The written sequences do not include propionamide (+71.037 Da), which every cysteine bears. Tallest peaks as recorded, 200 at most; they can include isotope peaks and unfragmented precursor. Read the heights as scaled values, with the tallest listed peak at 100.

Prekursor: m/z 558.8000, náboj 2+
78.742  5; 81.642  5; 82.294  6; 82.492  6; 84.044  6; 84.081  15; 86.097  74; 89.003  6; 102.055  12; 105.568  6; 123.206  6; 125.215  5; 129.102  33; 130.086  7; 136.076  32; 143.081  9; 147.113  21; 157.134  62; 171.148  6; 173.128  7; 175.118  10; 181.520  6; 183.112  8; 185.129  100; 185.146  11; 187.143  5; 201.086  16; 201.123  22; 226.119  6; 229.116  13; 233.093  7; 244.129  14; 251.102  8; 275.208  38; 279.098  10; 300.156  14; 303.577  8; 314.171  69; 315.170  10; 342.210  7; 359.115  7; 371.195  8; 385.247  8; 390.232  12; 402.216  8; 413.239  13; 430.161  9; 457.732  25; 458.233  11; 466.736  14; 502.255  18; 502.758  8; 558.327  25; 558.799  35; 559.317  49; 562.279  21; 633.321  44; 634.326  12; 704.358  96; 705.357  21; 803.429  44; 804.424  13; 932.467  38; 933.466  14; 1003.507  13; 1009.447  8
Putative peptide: LAEVSQNIDK, 99%
Modified residues: none; Calculated mass: 1115.5823 Da; Precursor error: +2.9 ppm; Intensity explained: 66%; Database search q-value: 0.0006; Protein: Formin binding protein 1 (FNBP1, G5E6K6); Protein positions: 486-495; Observed mass: 1115.585 Da; Order taken from the database: S5-D9
Assignments: E-H2O immonium (84.044), K-NH3 immonium (84.081), L/I immonium (86.097), E immonium (102.055), y1-H2O (129.102), y1-NH3 (130.086), y1 (147.113), a2 (157.134), b2 (185.129), int AE (201.086), int EV-CO (201.123), int EV (229.116), y2-H2O (244.129), int AEV (300.156), b3 (314.171), a4 (385.247), y7(2+) (402.216), b4 (413.239), y8-H2O(2+) (457.732), y8-H2O(2+) M+1 (458.233), y8(2+) (466.736), y9(2+) (502.255), y9(2+) M+1 (502.758), p(2+) (558.799), y6 (704.358), y6 M+1 (705.357), y7 (803.429), y8 (932.467), y8 M+1 (933.466), y9 (1003.507)

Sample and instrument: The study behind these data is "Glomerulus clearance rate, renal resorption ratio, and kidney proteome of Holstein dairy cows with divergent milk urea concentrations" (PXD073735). The sample was obtained from Bos taurus. Recorded for this sample: strain: German Holstein; material: kidney cortex and medulla; medium: total mixed ration, 15% crude protein. Peptides were produced with trypsin as the protease. Note that the instrument was Q Exactive HF.